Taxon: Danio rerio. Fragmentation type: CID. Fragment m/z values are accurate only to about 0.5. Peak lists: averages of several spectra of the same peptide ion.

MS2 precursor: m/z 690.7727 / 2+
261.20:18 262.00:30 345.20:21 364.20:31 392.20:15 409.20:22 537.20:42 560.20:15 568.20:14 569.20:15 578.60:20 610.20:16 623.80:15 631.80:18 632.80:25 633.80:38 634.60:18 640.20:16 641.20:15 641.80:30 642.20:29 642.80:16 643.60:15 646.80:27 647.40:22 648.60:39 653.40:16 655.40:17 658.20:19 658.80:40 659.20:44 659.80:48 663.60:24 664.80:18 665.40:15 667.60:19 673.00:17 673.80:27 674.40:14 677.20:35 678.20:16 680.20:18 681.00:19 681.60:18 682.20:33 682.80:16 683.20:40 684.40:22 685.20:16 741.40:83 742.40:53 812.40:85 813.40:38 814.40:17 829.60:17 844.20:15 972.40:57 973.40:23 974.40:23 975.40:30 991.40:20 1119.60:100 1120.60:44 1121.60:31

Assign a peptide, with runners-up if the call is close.
1) NM(ox)FC(cam)AGFM(ox)EGGK - 99%

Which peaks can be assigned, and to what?
261.20 [y3] | 262.00 [b2] | 392.20 [b3-NH3] | 409.20 [b3] | 537.20 [y5] | 569.20 [b4] | 633.80 [y11 2+] | 640.20 [b5] | 680.20 [b6-NH3] | 682.20 [parent-H2O 2+] | 741.40 [y7] | 812.40 [y8] | 813.40 [y8 isotope] | 844.20 [b7] | 972.40 [y9] | 991.40 [b8] | 1119.60 [y10] | 1120.60 [y10 isotope]